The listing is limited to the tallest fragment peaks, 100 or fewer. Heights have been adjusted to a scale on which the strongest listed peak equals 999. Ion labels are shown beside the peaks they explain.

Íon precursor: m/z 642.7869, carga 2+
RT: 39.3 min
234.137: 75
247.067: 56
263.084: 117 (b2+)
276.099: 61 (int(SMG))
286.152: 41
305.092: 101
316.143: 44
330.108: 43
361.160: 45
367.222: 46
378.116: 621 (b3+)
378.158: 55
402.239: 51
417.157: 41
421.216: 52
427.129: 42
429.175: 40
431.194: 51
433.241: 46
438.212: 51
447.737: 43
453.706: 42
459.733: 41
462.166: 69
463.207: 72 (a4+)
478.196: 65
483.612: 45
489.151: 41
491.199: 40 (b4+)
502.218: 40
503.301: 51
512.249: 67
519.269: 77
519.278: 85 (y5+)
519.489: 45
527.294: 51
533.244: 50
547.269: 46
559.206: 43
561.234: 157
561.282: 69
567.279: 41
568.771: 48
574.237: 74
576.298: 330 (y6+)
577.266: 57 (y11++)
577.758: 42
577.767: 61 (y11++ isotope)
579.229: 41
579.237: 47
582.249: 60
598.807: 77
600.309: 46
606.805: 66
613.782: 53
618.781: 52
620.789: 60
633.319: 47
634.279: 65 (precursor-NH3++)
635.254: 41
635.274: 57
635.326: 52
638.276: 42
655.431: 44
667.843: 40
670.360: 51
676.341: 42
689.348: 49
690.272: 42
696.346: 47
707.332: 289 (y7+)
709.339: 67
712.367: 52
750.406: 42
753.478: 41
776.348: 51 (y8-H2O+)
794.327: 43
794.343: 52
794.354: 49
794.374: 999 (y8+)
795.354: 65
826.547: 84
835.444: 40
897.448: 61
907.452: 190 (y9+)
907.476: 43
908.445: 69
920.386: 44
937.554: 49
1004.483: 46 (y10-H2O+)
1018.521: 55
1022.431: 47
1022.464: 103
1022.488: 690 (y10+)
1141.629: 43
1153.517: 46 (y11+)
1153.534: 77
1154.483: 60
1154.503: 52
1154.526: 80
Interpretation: MMDISMGDAVSK (99%)
Modified residues: none
Calculated mass: 1283.5560 Da
Explained intensity: 46%
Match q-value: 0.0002
Protein: Uncharacterized protein (NEF87_000650, A0ABY6HLI5)
Order not shown by the fragments: D8-K12

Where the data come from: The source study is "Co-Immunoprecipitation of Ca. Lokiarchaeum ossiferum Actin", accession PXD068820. Source organism: Candidatus Lokiarchaeum ossiferum. Conditions of this sample: material: formaldehyde-crosslinked cell lysate; treatment: IgG beads (control); extract: immunoprecipitation, on-bead digest. The digest was prepared with trypsin. Note that the instrument was timsTOF HT.